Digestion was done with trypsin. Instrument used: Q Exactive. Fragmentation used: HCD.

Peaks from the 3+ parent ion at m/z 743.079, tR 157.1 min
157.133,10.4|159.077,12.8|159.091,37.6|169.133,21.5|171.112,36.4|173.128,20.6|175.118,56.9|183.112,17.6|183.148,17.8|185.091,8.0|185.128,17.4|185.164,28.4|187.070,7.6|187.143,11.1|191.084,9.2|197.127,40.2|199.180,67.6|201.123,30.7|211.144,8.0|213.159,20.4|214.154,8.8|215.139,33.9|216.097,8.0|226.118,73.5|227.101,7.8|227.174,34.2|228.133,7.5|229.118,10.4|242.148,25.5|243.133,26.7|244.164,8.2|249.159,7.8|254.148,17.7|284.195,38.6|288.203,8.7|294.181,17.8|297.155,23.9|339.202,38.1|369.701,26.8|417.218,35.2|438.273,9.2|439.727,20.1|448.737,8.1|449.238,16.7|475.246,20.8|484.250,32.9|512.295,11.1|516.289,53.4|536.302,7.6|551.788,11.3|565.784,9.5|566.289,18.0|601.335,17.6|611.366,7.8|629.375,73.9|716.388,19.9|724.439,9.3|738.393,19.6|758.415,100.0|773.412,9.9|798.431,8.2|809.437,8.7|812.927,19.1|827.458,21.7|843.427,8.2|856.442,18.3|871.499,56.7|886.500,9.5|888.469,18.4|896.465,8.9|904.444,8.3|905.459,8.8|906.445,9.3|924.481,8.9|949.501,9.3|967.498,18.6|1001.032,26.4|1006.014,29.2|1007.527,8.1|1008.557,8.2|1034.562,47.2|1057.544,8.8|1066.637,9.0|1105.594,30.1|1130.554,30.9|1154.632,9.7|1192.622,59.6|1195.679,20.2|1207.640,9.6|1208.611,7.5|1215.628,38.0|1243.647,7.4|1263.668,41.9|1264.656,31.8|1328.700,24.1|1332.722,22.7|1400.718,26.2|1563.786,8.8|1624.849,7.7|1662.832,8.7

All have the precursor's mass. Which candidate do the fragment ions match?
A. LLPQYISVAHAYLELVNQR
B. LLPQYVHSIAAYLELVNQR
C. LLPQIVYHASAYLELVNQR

C fits best. The b and y ions that match come to 11 for A, 11 for B and 16 for C.

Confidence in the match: 99%
Ion assignments: y1 = 175.12, a2 = 199.18, b2 = 227.17, internal-LPQ = 339.20, y3 = 417.22, internal-PQIV = 438.27, y4 = 516.29, internal-PQIVY = 601.34, y5 = 629.38, internal-PQIVYH = 738.39, y6 = 758.42, y7 = 871.50, y15++ = 888.47, y17++ = 1001.03, y8 = 1034.56, y9 = 1105.59, y10 = 1192.62, y11 = 1263.67, y12 = 1400.72, y13 = 1563.79, y14 = 1662.83